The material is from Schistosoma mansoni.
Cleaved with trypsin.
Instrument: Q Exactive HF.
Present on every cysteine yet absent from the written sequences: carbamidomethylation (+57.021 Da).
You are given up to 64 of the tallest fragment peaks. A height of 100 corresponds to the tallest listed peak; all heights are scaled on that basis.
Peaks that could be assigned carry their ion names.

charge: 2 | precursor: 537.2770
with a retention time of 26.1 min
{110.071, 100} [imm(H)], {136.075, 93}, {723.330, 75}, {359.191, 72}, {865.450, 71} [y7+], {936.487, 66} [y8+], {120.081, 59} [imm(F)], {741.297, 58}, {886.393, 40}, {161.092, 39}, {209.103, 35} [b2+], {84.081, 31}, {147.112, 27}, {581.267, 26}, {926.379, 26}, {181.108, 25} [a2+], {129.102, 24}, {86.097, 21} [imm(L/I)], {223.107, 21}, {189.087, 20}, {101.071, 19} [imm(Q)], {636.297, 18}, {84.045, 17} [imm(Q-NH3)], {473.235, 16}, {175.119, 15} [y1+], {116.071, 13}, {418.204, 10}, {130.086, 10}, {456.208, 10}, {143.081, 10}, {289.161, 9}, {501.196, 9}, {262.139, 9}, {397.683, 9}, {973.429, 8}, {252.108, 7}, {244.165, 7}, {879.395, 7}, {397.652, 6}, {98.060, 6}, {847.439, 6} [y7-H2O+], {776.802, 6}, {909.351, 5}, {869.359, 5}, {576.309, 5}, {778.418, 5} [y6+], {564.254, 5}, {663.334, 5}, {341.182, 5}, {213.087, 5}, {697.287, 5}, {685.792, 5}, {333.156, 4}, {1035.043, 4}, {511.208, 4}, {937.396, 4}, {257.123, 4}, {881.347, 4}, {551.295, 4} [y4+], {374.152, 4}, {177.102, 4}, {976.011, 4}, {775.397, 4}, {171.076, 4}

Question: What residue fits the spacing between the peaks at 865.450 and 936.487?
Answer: The step is 71.037; alanine (A) has residue mass 71.037 and matches it.

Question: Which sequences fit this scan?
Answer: HASNITQFR 99%
Probable second peptide in the scan: TSYSYNPDK, 2+, precursor 537.74. Ions: y1+ at 147.11 | b2+ at 189.09 | y2+ at 262.14 | y3+ at 359.19 | y4+ at 473.24 | y5+ at 636.30 | y6+ at 723.33 | y7+ at 886.39 | y8+ at 973.43